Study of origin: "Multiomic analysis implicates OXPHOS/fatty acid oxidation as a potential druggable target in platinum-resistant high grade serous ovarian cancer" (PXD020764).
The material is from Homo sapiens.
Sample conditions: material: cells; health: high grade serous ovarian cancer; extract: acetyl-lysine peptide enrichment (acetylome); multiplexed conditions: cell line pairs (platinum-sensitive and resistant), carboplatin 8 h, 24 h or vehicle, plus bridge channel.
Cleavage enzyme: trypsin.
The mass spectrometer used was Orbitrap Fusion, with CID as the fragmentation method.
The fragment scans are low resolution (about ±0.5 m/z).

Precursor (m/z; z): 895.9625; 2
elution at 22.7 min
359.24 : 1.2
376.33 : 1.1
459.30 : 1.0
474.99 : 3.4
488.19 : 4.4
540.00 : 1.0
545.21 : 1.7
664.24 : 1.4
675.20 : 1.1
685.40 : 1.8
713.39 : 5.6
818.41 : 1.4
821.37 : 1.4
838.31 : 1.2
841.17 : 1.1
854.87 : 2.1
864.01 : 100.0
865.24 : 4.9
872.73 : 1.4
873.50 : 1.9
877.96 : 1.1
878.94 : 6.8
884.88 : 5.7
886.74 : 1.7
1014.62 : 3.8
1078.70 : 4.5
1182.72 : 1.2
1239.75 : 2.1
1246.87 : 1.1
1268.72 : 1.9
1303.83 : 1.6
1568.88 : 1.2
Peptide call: (tmt)-EEGPAPC(cam)K(ac)QM(ox)K(tmt) (probable)
Molecular formula: C70[13C]8H129N17[15N]2O24S2
Bonds covered: 3 of 10
Species: Homo sapiens
Order not shown by the fragments: E1-E2, G3-A5, P6-M10
Annotated peaks: 713.39 is b5; 1078.70 is y6; 488.19 is b2; 376.33 is y1